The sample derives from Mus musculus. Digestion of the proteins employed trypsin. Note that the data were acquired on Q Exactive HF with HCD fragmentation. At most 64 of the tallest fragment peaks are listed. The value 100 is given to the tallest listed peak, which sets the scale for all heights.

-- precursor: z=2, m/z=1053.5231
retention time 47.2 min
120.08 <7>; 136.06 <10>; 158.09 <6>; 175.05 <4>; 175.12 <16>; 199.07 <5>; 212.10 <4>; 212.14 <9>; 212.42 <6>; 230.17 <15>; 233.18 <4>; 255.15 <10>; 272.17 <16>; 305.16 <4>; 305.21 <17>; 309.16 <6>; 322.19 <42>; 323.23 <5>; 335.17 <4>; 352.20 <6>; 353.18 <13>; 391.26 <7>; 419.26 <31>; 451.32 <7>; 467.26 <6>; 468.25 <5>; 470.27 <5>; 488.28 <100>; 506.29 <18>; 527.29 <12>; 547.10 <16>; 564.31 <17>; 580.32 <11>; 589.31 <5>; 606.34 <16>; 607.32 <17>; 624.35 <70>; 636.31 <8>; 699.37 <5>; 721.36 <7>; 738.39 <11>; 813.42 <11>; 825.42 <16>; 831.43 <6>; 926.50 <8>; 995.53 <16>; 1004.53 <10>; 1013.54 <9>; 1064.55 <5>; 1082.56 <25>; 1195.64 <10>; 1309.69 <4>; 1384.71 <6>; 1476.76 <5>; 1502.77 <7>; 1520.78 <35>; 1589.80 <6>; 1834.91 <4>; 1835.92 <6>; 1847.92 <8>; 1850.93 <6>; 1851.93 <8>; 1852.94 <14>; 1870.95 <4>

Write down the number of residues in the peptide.
A total of 17 residues.

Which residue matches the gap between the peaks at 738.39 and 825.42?
Subtraction gives 87.03, which matches the residue mass of serine (S) (87.03).

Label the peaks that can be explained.
175.12 [y1 +R], 272.17 [y2 +P], 527.29 [y5 +PGT], 624.35 [y6 +P], 738.39 [y7 +N], 825.42 [y8 +S], 995.53 [y10 +GI], 1082.56 [y11 +S], 1195.64 [y12 +I], 1309.69 [y13 +N], 1520.78 [y15 +PN], 419.26 [b1 +[TMTpro]-N], 158.09 [y1-NH3], 255.15 [y2-NH3], 606.34 [y6-H2O], 607.32 [y6-NH3], 721.36 [y7-NH3], 1064.55 [y11-H2O], 1502.77 [y15-H2O], 1589.80 [y16-H3PO4], 488.28 [b2-H3PO4], 699.37 [b4-H3PO4], 813.42 [b5-H3PO4], 926.50 [b6-H3PO4], 1013.54 [b7-H3PO4], 1384.71 [b11-H3PO4], 391.26 [a1], 1004.53 [precursor-H3PO4^2], 212.10 [internal PN], 309.16 [internal NPP], 353.18 [internal PPGT], 305.21 [whole tag]

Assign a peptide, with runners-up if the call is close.
[TMTpro]-NS[Phospho]PNNISGISNPPGTPR
Probability: 99%

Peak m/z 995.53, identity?
m/z: 995.53 | Ion: y10 | Description: the last 10 residues (GISNPPGTPR), charge 1+

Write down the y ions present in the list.
y1, y2, y5, y6, y7, y8, y10, y11, y12, y13 and y15.